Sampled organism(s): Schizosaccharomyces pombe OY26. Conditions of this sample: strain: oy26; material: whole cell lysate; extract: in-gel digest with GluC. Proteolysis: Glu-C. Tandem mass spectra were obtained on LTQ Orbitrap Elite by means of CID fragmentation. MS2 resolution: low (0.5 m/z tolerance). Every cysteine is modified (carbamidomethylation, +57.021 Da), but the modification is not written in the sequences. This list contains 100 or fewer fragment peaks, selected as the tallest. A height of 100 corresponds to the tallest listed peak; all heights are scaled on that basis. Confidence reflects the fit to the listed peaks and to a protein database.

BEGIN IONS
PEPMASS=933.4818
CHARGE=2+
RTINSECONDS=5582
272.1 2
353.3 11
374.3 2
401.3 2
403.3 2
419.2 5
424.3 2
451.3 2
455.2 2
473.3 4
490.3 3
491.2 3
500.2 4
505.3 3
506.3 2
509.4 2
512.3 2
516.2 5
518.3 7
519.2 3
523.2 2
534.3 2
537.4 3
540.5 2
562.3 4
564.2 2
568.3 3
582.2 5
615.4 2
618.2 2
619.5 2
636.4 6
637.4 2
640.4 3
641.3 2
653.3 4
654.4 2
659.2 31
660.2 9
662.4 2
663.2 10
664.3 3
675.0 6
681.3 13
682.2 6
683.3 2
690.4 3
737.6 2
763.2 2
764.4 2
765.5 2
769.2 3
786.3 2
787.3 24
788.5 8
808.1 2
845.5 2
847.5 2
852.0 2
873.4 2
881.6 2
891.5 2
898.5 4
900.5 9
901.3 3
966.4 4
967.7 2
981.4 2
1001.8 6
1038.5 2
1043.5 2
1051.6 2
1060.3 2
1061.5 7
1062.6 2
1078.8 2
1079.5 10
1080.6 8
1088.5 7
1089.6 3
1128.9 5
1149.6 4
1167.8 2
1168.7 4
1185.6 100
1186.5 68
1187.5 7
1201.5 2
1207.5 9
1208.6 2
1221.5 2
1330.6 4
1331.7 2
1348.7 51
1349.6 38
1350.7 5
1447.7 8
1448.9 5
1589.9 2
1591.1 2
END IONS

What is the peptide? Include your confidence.
FSALVYPSTIKPPSTEE - near certain, 99%

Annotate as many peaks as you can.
{"419.2": "b4", "490.3": "a5", "500.2": "b5-18", "518.3": "b5", "519.2": "b5 isotope", "562.3": "y5", "653.3": "a6", "659.2": "y6", "660.2": "y6 isotope", "663.2": "b6-18", "681.3": "b6", "682.2": "b6 isotope", "787.3": "y7", "788.5": "y7 isotope", "900.5": "y8", "901.3": "y8 isotope", "966.4": "b9", "1061.5": "b10-18", "1062.6": "b10-18 isotope", "1079.5": "b10", "1080.6": "b10 isotope", "1088.5": "y10", "1089.6": "y10 isotope", "1185.6": "y11", "1186.5": "y11 isotope", "1207.5": "b11", "1208.6": "b11 isotope", "1330.6": "y12-18", "1331.7": "y12-18 isotope", "1348.7": "y12", "1349.6": "y12 isotope", "1447.7": "y13", "1448.9": "y13 isotope"}